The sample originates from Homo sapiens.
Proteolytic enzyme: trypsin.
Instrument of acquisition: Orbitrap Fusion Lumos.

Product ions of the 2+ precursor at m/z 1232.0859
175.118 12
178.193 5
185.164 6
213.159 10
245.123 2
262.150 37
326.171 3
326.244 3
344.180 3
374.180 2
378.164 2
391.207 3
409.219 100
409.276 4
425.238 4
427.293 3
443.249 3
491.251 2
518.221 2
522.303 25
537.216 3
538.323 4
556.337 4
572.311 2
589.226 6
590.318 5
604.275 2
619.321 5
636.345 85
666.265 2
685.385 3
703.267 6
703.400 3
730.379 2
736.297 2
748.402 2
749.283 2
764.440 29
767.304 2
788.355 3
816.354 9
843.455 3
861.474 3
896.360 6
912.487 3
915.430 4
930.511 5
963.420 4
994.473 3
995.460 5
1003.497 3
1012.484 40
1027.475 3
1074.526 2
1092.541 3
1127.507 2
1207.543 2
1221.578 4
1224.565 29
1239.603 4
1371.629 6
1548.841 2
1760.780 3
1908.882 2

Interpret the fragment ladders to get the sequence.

Given a precursor m/z of 1232.0859 and a charge of 2+, the neutral mass equals 2462.157 Da.

The y series is read from the C-terminus and starts from water plus a proton (19.018):
y1 175.118: +156.100 = R
y2 262.150: +87.032 = S
y3 409.219: +147.069 = F
y4 522.303: +113.084 = L/I
y5 636.345: +114.042 = N
y6 764.440: +128.095 = K
y7 915.430: +150.990 = C(+47.98)
y8 1012.484: +97.054 = P
y9 1127.507: +115.023 = D
y10 1224.565: +97.058 = P
y11 1371.629: +147.064 = F
y(n) 1760.780: +389.151 = a stretch that the mass alone does not identify
From: last y ion; to: whole peptide (MH+); difference: 702.38 = a stretch that the mass alone does not identify

The b series is read from the N-terminus and starts from a proton (1.007):
b2 213.159: +212.152 = a gap that fits L/I + V (order open)
b3 326.244: +113.085 = L/I
b4 427.293: +101.049 = T
b5 556.337: +129.044 = E
b6 703.400: +147.063 = F
b8 861.474: +158.074 = a gap that fits A + S, or G + T (order open)
b10 1092.541: +231.067 = a gap that fits A + C(+57.02) (order open)
b11 1239.603: +147.062 = F

Putting the steps together: [212.152]LTEF[158.074][231.067]FPDPC(+47.98)KNLFSR. This is not a full sequence. I and L are not distinguished.

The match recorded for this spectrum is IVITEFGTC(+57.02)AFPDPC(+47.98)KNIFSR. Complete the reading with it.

IV weighs 212.152, for the gap of 212.152.
GT weighs 158.069, for the gap of 158.074.
C(+57.02)A weighs 231.068, for the gap of 231.067.
Total: 2462.161 Da calculated, 2462.157 Da from the precursor.

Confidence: 85%
Peak assignments:
y1	175.12
a2	185.16
b2	213.16
y2-NH3	245.12
y2	262.15
internal ITE-H2O	326.17
b3	326.24
internal ITE	344.18
internal TEF	378.16
y3-H2O	391.21
y3	409.22
b4-H2O	409.28
b4	427.29
internal VITE	443.25
internal ITEF	491.25
y4	522.30
b5-H2O	538.32
b5	556.34
internal PDPC(+47.98)K	589.23
y10-NH3^2+	604.28
y5-NH3	619.32
y5	636.35
b6-H2O	685.39
internal PDPC(+47.98)KN	703.27
b6	703.40
y6	764.44
b8-H2O	843.46
b8	861.47
y7	915.43
y8-H2O	994.47
y8-NH3	995.46
b9-H2O	1003.50
y8	1012.48
b10-H2O	1074.53
b10	1092.54
y9	1127.51
y10-NH3	1207.54
b11-H2O	1221.58
y10	1224.57
b11	1239.60
y11	1371.63
y15	1760.78